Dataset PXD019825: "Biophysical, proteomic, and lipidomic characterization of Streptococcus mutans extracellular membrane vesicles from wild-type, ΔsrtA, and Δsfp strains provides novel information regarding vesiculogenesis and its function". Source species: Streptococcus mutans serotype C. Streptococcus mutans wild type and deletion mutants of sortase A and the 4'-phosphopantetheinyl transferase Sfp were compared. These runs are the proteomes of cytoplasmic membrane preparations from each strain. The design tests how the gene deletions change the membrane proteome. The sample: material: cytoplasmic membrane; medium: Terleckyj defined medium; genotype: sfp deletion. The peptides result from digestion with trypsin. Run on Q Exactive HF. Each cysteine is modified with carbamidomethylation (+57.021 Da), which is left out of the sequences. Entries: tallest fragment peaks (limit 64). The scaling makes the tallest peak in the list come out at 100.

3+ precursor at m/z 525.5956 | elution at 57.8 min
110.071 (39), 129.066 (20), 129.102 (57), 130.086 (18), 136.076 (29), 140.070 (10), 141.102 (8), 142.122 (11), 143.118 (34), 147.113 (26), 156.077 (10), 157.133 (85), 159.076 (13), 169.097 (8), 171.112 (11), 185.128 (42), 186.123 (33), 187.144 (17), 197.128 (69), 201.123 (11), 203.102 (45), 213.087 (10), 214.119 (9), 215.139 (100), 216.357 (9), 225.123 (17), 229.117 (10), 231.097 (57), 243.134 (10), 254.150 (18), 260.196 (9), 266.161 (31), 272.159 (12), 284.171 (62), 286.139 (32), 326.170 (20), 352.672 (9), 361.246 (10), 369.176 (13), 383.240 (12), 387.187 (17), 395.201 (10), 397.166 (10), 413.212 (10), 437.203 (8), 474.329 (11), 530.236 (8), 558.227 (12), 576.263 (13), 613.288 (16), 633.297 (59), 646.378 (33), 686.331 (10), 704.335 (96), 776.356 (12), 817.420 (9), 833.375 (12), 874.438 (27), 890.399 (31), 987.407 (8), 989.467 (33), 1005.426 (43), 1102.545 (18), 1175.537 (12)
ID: EITELDGIAGYEHK
ID confidence: 99%
Modified residues: none
Formula: C69H107N17O25
Theoretical neutral mass: 1573.7624 Da
Error: +1.6 ppm
Protein: Glutamyl aminopeptidase (pepA, A0AAX1K2Q9)
Protein's organism: Streptococcus mutans
Neutral mass: 1573.765 Da
Residues whose order the peaks leave open: E1-I2, T3-E4, G10-Y11
Annotation:
m/z 110.071: immonium H
m/z 129.102: y1-18
m/z 130.086: y1-17
m/z 136.076: immonium Y
m/z 147.113: y1
m/z 215.139: a2
m/z 225.123: b2-18
m/z 243.134: b2
m/z 266.161: y2-18
m/z 284.171: y2
m/z 286.139: int(LDG)
m/z 326.170: b3-18
m/z 352.672: y6^2
m/z 395.201: y3-18
m/z 413.212: y3
m/z 633.297: y5
m/z 704.335: y6
m/z 817.420: y7
m/z 874.438: y8
m/z 989.467: y9
m/z 1102.545: y10